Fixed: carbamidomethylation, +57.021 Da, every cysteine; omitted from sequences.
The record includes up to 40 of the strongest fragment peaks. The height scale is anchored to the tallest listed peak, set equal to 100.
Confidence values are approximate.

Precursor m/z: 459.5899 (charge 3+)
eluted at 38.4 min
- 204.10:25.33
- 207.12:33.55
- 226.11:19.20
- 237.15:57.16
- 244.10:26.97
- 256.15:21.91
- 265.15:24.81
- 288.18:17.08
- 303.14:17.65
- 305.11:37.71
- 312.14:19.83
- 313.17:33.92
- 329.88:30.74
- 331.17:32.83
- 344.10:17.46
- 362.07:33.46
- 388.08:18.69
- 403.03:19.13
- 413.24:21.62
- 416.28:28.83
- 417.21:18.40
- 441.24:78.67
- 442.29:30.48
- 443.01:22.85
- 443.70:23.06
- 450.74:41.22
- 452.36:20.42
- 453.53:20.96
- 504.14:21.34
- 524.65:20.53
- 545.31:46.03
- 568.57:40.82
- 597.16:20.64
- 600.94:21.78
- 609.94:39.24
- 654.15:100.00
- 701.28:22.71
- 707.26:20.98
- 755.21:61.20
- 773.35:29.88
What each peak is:
303.14 → y2
416.28 → y3
545.31 → y4
329.88 → y5(2+)
773.35 → y6
524.65 → y8(2+)
568.57 → y9(2+)
312.14 → b3-NH3
701.28 → b6-H2O
What it could be:
  QLSFQDIEIRK: very high
Modifications: none; Molecular formula: C61H101N17O19; Calculated mass: 1375.7460 Da; Error: +1.4 ppm; Explained intensity: 21%; Backbone bonds with an ion: 7 of 10; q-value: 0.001; Measured neutral mass: 1375.748 Da

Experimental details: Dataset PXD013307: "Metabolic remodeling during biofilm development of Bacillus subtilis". The sample originates from Bacillus subtilis subsp. subtilis NCIB 3610 = ATCC 6051 = DSM 10. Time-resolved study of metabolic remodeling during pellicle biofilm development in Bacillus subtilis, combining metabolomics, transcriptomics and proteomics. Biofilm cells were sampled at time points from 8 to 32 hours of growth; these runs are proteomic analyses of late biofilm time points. The sample: strain: NCIB 3610; material: pellicle biofilm cells; time: 32 h. The protease used was trypsin. Fragmentation method: HCD. Fragments were measured at unit resolution, so match them within 0.5 m/z.